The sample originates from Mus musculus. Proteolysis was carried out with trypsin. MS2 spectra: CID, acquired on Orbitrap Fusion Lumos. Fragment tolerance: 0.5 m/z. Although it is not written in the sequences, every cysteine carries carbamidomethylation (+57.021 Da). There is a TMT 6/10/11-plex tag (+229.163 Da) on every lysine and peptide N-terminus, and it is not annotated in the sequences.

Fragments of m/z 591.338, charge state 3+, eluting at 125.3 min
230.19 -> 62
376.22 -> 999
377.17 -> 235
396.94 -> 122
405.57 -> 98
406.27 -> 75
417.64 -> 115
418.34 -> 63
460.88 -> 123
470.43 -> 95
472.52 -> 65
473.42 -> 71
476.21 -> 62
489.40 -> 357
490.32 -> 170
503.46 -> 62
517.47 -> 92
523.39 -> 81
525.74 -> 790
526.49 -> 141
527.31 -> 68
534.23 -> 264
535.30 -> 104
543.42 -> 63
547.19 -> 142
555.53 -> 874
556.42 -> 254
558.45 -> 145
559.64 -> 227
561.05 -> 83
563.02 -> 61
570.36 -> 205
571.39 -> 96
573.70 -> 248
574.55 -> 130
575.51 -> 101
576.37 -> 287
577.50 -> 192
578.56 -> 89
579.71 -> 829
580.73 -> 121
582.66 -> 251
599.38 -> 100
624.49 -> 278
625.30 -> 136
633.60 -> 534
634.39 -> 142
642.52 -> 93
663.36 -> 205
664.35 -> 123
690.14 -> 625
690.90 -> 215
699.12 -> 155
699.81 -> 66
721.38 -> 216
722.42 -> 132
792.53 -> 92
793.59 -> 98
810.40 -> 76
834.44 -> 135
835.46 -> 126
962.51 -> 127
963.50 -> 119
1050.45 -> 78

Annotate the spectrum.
[(376.22, "y1"), (489.40, "y2"), (576.37, "y3"), (663.36, "y4"), (810.40, "y5"), (526.49, "y7(2+)"), (721.38, "b4"), (834.44, "b5"), (417.64, "b5(2+)"), (962.51, "b6"), (555.53, "b7(2+)"), (642.52, "b9(2+)"), (699.12, "b10(2+)"), (517.47, "y7-H2O(2+)"), (633.60, "b9-H2O(2+)"), (690.14, "b10-H2O(2+)"), (558.45, "b3 or y3-H2O"), (377.17, "y1 M+1"), (722.42, "b4 M+1")]

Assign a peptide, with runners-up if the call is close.
NTLYLQM(ox)SSLK (confident)

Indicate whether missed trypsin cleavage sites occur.
Missed cleavages: none.